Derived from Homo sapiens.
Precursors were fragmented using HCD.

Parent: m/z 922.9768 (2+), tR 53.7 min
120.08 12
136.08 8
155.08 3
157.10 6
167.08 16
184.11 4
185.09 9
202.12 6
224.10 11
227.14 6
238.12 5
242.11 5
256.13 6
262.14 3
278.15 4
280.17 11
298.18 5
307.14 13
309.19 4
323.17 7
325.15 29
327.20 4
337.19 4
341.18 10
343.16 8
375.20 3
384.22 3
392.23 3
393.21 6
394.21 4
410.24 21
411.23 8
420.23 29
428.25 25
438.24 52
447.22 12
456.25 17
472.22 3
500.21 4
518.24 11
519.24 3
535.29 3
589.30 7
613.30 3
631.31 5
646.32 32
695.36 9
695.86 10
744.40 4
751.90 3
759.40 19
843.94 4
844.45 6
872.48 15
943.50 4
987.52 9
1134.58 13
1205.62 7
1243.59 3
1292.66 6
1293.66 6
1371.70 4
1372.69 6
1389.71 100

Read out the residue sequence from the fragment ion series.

Given a precursor m/z of 922.9768 and a charge of 2+, the neutral mass equals 1843.939 Da.

y ladder (C-terminus first), start = water + proton (19.018):
y2 262.14: +243.12 = a gap (could be D + K, or R + S, in either order)
y4 447.22: +185.08 = a gap (could be A + N, or G + Q, in either order)
y6 589.30: +142.08 = a mass that would fit A + A
y7 646.32: +57.02 = G
y8 759.40: +113.08 = L/I
y9 872.48: +113.08 = L/I
y10 987.52: +115.04 = D
y11 1134.58: +147.06 = F
y12 1205.62: +71.04 = A
y13 1292.66: +87.04 = S
y14 1389.71: +97.05 = P
Remainder from the last y ion to MH+: 455.24 = a gap, not read here

b series (read from the N-terminus; start 1.007, a proton):
b? 256.13: +255.12 = a gap, not read here
b? 343.16: +87.03 = S
b? 456.25: +113.09 = L/I

From these steps alone: [gap 255.12]SLPSAFDLLG[gap 142.08][gap 185.08][gap 243.12]. Read L as L or I.

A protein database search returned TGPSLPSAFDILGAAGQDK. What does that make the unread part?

Gap 255.12 -> TGP (255.122)
Gap 142.08 -> AA (142.074)
Gap 185.08 -> GQ (185.080)
Gap 243.12 -> DK (243.122)
The whole peptide comes to 1843.932 Da, against 1843.939 measured.

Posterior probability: 99%
Matched peaks: 120.08 (immonium F) | 155.08 (int. GP) | 157.10 (int. PS-CO) | 167.08 (int. PS-H2O) | 185.09 (int. PS) | 224.10 (int. GPS-H2O) | 238.12 (b3-H2O) | 242.11 (int. GPS) | 256.13 (b3) | 262.14 (y2) | 280.17 (int. PSL-H2O) | 298.18 (int. PSL) | 325.15 (b4-H2O) | 343.16 (b4) | 428.25 (a5) | 438.24 (b5-H2O) | 447.22 (y4) | 456.25 (b5) | 535.29 (b6-H2O) | 589.30 (y6) | 631.31 (int. PSAFDI) | 646.32 (y7) | 695.36 (y14^2+) | 695.86 (y14^2+ M+1) | 751.90 (y15^2+) | 759.40 (y8) | 843.94 (y17^2+) | 844.45 (y17^2+ M+1) | 872.48 (y9) | 987.52 (y10) | 1134.58 (y11) | 1205.62 (y12) | 1292.66 (y13) | 1293.66 (y13 M+1) | 1371.70 (y14-H2O) | 1389.71 (y14)